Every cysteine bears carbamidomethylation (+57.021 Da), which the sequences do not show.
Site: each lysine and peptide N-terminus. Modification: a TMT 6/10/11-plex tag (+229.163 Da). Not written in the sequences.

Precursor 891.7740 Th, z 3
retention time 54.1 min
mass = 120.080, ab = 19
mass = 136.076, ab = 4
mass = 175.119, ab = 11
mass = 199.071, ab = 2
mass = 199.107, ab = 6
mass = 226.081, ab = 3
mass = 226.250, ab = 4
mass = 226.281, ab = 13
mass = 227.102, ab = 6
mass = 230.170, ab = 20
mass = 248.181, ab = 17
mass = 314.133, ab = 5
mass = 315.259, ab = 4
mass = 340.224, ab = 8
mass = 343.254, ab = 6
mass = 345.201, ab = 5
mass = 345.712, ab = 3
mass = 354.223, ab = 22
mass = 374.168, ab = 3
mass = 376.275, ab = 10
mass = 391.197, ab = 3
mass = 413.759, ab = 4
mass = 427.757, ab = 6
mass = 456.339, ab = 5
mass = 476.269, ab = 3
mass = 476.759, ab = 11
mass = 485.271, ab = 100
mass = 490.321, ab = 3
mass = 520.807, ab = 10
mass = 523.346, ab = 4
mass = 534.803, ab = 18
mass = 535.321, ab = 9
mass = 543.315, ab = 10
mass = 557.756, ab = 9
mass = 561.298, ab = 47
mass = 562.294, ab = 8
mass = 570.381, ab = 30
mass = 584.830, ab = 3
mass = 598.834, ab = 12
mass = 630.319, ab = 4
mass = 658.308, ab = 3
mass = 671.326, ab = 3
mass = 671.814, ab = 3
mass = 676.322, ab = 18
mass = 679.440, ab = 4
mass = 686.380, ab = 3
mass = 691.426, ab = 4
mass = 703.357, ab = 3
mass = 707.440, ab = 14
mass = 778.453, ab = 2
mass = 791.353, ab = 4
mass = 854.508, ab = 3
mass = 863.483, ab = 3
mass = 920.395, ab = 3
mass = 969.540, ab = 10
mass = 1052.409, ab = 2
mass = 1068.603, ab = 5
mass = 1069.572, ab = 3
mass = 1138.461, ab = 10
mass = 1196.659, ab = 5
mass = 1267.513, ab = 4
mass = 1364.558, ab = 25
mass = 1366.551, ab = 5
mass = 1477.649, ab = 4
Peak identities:
y1	175.119
y3	391.197
y5	561.298
y6	676.322
y7	791.353
y8	920.395
y10	1138.461
y11	1267.513
y12	1364.558
y13	1477.649
b1	343.254
b2	456.339
b3	570.381
b4	707.440
b4^2+	354.223
b5	854.508
b5^2+	427.757
b6	969.540
b6^2+	485.271
b7	1068.603
b7^2+	534.803
b8	1196.659
b8^2+	598.834
y3-NH3	374.168
b4-NH3^2+	345.712
b6-H2O^2+	476.269
b6-NH3^2+	476.759
a1	315.259
a4	679.440
PE-CO internal	199.107
PE internal	227.102
PES internal	314.133
imm. F	120.080
whole tag	230.170
Call: ILNHFDVQLPESMEDDGLSER
P(correct): 0.99
Modified residues: only the fixed ones; Elemental formula: C112[13C]4H182N29[15N]O40S; Monoisotopic mass: 2672.2955 Da; Share of listed intensity explained: 73%; Cleavages seen: 17 of 20; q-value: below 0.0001; Protein: Small subunit processome component 20 homolog (UTP20, O75691); Residues: 652-672; Neutral mass: 2672.300 Da; Order taken from the database: S12-M13, G17-L18, S19-E20

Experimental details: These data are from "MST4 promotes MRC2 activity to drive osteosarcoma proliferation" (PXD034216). Source organism: Homo sapiens. Experimental condition: strain: SaOS-2; material: osteosarcoma cells; tmt mix: MST4 overexpression and empty vector control, three replicates each. The protein sample was treated with trypsin for digestion. Mass spectrometer: Orbitrap Fusion. Fragmentation method: HCD.